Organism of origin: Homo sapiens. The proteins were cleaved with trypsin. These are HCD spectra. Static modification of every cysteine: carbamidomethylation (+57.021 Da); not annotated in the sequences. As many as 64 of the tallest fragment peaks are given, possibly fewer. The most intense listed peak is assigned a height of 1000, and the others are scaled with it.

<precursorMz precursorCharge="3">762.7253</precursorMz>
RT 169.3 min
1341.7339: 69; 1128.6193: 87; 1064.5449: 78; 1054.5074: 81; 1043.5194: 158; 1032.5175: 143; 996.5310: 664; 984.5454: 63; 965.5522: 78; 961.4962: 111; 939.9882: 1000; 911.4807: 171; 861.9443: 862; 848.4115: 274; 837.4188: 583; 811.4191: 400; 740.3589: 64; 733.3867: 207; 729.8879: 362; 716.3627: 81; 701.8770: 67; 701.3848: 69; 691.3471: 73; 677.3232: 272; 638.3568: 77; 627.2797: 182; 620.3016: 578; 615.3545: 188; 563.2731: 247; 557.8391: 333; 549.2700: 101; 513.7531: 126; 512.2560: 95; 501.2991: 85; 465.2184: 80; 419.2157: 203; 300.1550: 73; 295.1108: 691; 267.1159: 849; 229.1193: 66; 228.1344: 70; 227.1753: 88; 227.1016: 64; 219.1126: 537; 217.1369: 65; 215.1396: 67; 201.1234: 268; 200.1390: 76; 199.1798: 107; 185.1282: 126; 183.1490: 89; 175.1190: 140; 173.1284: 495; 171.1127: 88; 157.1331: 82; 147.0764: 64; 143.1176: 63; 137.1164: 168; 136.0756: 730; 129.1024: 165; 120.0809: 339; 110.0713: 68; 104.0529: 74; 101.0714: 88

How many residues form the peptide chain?
Peptide length = 20 residues.

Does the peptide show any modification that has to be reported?
Negative.

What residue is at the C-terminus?
Arginine, symbol R.

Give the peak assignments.
175.1190 y_1, 501.2991 y_8^2, 557.8391 y_9^2, 615.3545 y_10^2, 701.3848 y_12^2, 729.8879 y_13^2, 811.4191 y_14^2, 861.9443 y_15^2, 911.4807 y_16^2, 939.9882 y_17^2, 996.5310 y_18^2, 295.1108 b_2, 465.2184 b_4, 267.1159 a_2, 143.1176 int. IG-28, 171.1127 int. IG, 173.1284 int. VT-28, 201.1234 int. VT, 229.1193 int. DI, 104.0529 imm(M), 136.0756 imm(Y)

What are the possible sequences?
YMIGVTYGGDDIPLSPYRIR, probability 99%